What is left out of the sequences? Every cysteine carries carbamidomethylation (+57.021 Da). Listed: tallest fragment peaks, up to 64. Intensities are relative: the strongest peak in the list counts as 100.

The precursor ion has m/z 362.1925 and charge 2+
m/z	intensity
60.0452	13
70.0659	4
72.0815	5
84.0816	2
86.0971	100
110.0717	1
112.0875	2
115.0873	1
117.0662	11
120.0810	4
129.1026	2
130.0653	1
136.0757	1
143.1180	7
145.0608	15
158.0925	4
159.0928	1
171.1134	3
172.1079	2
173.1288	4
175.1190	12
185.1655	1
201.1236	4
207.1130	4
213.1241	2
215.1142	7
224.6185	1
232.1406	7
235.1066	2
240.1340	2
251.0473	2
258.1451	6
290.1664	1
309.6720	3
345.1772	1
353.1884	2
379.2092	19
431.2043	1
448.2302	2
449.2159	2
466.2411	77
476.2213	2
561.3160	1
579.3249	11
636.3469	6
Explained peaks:
175.1190: y1 +R
232.1406: y2 +G
379.2092: y3 +F
466.2411: y4 +S
579.3249: y5 +L
290.1664: y5 2+
636.3469: y6 +G
145.0608: b2 +SG
258.1451: b3 +L
345.1772: b4 +S
158.0925: y1-NH3
215.1142: y2-NH3
448.2302: y4-H2O
449.2159: y4-NH3
224.6185: y4-H2O 2+
561.3160: y5-H2O
309.6720: y6-H2O 2+
240.1340: b3-H2O
60.0452: a1
117.0662: a2
353.1884: precursor-H2O 2+
143.1180: internal GL-CO
171.1134: internal GL
173.1288: internal LS-CO
201.1236: internal LS
207.1130: internal SF-CO
235.1066: internal SF
86.0971: immonium L/I
112.0875: immonium R-NH3
120.0810: immonium F
Best hit: SGLSFGR [very strong, 99%]
Elemental formula: C31H50N10O10 | Error: -1.0 ppm | Bonds covered: 6 of 6 | Source protein: Proline--tRNA ligase (proS, Q0RBM4) | Precursor neutral mass: 722.370 Da

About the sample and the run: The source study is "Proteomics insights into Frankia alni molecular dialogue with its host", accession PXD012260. The sample under study is from Frankia alni ACN14a. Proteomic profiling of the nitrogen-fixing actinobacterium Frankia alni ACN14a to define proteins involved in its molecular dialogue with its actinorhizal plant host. Recorded for this sample: strain: ACN14a. Enzyme used for proteolysis: trypsin. These spectra were measured on Q Exactive.